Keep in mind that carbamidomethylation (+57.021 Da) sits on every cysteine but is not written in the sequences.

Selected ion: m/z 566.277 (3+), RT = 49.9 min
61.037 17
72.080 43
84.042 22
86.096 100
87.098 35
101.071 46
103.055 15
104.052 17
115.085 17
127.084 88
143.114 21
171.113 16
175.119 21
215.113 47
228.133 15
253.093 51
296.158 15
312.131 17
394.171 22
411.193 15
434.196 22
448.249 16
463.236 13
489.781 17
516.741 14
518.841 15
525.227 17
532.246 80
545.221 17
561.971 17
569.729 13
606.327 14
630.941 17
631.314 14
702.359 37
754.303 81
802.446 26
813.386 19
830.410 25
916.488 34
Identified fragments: Imm-V = 72.080; Imm-L/I = 86.096; Imm-Q = 101.071; int. LG = 171.113; y1 = 175.119; int. VQ = 228.133; b2 = 253.093; b8++ = 434.196; b10-NH3++ = 525.227; y4 = 532.246; y5 = 631.314; y6 = 702.359; b7 = 754.303; y7-NH3 = 813.386; y7 = 830.410
Proposed peptide: DHDLGSELQAVQNDR
ID confidence: strong
Modifications: none
Calculated mass: 1695.7812 Da
Species: Haloferax mediterranei
Precursor neutral mass: 1695.809 Da
Residues whose order the peaks leave open: D1-H2, D3-E7, Q12-D14

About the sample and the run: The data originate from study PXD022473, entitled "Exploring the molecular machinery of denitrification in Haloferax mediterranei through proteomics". Species of origin: Haloferax mediterranei ATCC 33500. The sample was digested using trypsin. Spectra were acquired by CID fragmentation.